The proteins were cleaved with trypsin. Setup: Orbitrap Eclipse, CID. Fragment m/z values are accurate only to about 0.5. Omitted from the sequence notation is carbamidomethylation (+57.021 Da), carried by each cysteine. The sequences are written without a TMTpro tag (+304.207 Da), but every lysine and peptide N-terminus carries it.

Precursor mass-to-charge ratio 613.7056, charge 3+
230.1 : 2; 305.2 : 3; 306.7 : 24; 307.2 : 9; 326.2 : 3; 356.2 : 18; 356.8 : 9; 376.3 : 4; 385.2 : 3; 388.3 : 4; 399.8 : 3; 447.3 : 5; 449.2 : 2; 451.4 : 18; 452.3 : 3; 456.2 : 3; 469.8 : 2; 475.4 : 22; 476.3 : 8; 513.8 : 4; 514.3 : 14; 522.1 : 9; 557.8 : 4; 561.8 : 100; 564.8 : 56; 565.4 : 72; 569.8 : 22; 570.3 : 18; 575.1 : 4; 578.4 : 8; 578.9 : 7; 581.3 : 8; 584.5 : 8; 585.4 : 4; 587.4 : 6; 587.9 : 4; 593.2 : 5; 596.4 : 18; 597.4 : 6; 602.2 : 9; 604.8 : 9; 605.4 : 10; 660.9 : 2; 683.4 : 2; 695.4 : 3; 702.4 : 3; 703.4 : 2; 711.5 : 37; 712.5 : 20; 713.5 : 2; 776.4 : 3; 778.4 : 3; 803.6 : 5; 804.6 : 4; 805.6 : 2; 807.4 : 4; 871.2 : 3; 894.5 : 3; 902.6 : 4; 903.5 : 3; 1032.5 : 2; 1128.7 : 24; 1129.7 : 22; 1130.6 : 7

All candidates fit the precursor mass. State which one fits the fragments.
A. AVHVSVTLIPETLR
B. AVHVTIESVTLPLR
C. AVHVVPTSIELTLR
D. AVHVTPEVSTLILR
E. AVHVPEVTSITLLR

AVHVPEVTSITLLR, choice E. Matched ions (b and y): 10 for A, 10 for B, 9 for C, 10 for D and 12 for E.

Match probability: 99%
Assignments: 306.7 (b3++) | 356.2 (b4++) | 376.3 (b1) | 447.3 (a2) | 475.4 (b2) | 476.3 (b2 isotope) | 564.8 (y10++) | 584.5 (a3) | 605.4 (y11-H2O++) | 702.4 (y6) | 711.5 (b4) | 712.5 (b4 isotope) | 803.6 (y7) | 902.6 (y8) | 903.5 (y8 isotope) | 1128.7 (y10)